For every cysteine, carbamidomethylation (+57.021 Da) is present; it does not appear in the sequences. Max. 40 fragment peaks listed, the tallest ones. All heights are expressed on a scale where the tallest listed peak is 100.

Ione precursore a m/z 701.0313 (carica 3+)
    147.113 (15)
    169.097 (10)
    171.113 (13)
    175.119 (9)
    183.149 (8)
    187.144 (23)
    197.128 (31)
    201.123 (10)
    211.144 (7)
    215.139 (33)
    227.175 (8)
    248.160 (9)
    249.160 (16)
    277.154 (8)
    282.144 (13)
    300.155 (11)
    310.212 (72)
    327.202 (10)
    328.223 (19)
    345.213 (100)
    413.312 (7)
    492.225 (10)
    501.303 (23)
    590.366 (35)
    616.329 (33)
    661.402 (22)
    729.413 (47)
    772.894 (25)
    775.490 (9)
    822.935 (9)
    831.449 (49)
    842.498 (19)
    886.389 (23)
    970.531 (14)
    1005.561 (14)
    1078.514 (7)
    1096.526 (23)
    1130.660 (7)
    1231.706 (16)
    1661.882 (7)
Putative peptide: GVGTLNDNDPLYIIDGVPTK
Confidence: strong
Mods: none
Formula: C93H149N23O32
Matched intensity: 57%
Cleavages seen: 9 of 19
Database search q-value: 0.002
Stretches of unproven order: G1-D9, P10-L11, G16-V17
Peak labels:
mz,ion
147.11,y(1)
248.16,y(2)
345.21,y(3)
501.30,y(5)
616.33,y(6)
729.41,y(7)
842.50,y(8)
1005.56,y(9)
886.39,b(9)
1096.53,b(11)
327.20,y(3)-H2O
300.16,y(6)-NH3^2
1078.51,b(11)-H2O
183.15,PL-CO internal
187.14,TL-CO internal
197.13,VP internal
211.14,PL internal
215.14,TL internal
227.18,II internal
249.16,LY-CO internal
277.15,LY internal

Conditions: The digesting enzyme was trypsin. Instrument for these spectra: Q Exactive HF.